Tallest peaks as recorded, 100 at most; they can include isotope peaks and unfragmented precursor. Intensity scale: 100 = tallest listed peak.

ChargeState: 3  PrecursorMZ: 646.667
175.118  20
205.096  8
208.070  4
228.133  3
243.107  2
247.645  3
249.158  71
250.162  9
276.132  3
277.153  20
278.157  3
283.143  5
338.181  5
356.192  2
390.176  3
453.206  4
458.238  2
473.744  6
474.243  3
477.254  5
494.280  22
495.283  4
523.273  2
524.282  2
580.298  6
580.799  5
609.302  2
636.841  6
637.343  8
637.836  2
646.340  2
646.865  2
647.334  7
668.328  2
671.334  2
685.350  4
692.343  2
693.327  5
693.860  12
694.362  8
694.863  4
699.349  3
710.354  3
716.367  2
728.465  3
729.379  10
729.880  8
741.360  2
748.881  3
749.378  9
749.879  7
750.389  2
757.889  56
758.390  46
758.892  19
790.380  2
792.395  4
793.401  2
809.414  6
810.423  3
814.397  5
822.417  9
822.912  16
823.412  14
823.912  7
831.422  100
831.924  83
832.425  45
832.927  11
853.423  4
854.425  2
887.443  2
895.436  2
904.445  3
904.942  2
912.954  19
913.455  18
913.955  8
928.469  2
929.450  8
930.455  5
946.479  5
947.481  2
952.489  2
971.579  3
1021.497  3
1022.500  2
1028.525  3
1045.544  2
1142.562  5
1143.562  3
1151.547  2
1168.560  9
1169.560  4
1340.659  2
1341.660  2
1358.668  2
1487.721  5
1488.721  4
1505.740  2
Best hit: LYFGANLNVHVTDYRR
P(correct): 0.99
Modifications: none
Elemental formula: C88H132N26O24
Calculated mass: 1936.9908 Da
Matched intensity: 89%
Cleavages seen: 14 of 15
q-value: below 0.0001
Annotation: 175.118 y1 +R | 494.280 y3 +YR | 247.645 y3 2+ | 609.302 y4 +D | 710.354 y5 +T | 809.414 y6 +V | 946.479 y7 +H | 473.744 y7 2+ | 1045.544 y8 +V | 523.273 y8 2+ | 580.298 y9 2+ +N | 636.841 y10 2+ +L | 693.860 y11 2+ +N | 729.379 y12 2+ +A | 757.889 y13 2+ +G | 831.422 y14 2+ +F | 912.954 y15 2+ +Y | 277.153 b2 +LY | 477.254 y3-NH3 | 692.343 y5-H2O | 693.327 y5-NH3 | 792.395 y6-NH3 | 928.469 y7-H2O | 929.450 y7-NH3 | 1028.525 y8-NH3 | 1142.562 y9-NH3 | 685.350 y11-NH3 2+ | 748.881 y13-H2O 2+ | 749.378 y13-NH3 2+ | 822.417 y14-H2O 2+ | 822.912 y14-NH3 2+ | 904.445 y15-NH3 2+ | 249.158 a2 | 205.096 internal-FG | 228.133 internal-NL | 243.107 internal-GAN | 276.132 internal-FGA | 338.181 internal-HVT | 356.192 internal-GANL | 390.176 internal-FGAN | 453.206 internal-HVTD | 250.162 a2 isotope | 278.157 b2 isotope | 474.243 y7 2+ isotope | 495.283 y3 isotope | 580.799 y9 2+ isotope | 637.343 y10 2+ isotope | 694.362 y11 2+ isotope | 694.863 y11 2+ 2nd isotope | 729.880 y12 2+ isotope | 749.879 y13-NH3 2+ isotope | 758.390 y13 2+ isotope | 758.892 y13 2+ 2nd isotope | 793.401 y6-NH3 isotope | 810.423 y6 isotope | 823.412 y14-NH3 2+ isotope | 823.912 y14-NH3 2+ 2nd isotope | 831.924 y14 2+ isotope | 832.425 y14 2+ 2nd isotope | 832.927 y14 2+ 3rd isotope | 904.942 y15-NH3 2+ isotope | 913.455 y15 2+ isotope | 913.955 y15 2+ 2nd isotope | 930.455 y7-NH3 isotope | 947.481 y7 isotope | 1143.562 y9-NH3 isotope

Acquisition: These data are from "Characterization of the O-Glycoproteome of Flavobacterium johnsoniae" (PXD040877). Species sampled: Flavobacterium johnsoniae UW101. The protein sample was treated with trypsin for digestion. Spectra were acquired on Orbitrap Fusion Lumos.